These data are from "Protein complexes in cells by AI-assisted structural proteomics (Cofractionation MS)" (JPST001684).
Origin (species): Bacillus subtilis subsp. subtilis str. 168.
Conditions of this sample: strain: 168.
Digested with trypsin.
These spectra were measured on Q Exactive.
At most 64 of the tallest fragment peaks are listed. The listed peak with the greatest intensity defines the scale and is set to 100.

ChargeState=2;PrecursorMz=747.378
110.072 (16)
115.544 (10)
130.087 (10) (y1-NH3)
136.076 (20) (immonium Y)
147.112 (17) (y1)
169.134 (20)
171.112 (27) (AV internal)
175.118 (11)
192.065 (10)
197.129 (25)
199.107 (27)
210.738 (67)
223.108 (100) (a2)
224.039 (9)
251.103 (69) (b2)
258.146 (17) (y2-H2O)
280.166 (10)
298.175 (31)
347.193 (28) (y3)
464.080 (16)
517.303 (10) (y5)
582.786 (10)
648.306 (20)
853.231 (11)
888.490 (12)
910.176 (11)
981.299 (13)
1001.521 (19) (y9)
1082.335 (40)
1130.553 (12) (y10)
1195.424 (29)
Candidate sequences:
1. SYLENQLEAVAEK, probability 99%
Modified residues: none
Elemental formula: C65H104N16O24
Theoretical neutral mass: 1492.7409 Da
Matched intensity: 45%
Cleavages seen: 6 of 12
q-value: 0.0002
Organism: Bacillus subtilis
Residues the ladder does not order: S1-Y2, N5-E8, A9-V10, A11-E12